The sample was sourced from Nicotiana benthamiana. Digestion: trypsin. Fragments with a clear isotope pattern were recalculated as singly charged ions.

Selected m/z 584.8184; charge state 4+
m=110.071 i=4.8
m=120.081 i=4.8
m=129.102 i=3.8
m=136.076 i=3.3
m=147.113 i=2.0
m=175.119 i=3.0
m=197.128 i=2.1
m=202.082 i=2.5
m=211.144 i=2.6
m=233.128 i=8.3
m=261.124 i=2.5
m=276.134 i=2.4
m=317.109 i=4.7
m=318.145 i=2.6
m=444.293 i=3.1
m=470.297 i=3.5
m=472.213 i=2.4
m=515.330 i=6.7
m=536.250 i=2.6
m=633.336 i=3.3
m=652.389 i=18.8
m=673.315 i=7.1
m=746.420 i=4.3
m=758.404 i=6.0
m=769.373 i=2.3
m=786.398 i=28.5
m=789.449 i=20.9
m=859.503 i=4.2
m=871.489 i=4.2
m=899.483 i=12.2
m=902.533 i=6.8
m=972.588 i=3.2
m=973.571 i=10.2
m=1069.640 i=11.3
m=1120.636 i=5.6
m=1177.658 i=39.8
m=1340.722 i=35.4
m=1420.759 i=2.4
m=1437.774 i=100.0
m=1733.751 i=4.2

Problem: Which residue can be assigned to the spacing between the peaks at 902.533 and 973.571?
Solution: Gap: 71.038 | Match: alanine (A) | Residue mass: 71.037

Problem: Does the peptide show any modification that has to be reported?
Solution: No modification to report.

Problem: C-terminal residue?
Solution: Arginine, symbol R.

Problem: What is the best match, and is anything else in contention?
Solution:
1. SNDLKDLLPYGFAIHHAGLVR, firm

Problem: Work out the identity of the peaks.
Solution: 1437.774: y13+; 1177.658: y11+; 1340.722: y12+; 786.398: b7+; 789.449: y7+; 652.389: y6+; 899.483: b8+; 973.571: y9+; 233.128: internal PY-CO; 673.315: b6+; 902.533: y8+; 515.330: y5+; 758.404: a7+; 1120.636: y10+; 110.071: Imm-H; 120.081: Imm-F; 317.109: b3+; 871.489: a8+; 470.297: internal LKDL; 136.076: Imm-Y; 444.293: y4+; 175.119: y1+; 318.145: internal PYG; 536.250: internal PYGFA; 211.144: internal LP; 261.124: internal PY; 202.082: b2+; 1420.759: y13-NH3+; 276.134: internal GFA; 769.373: b7-NH3+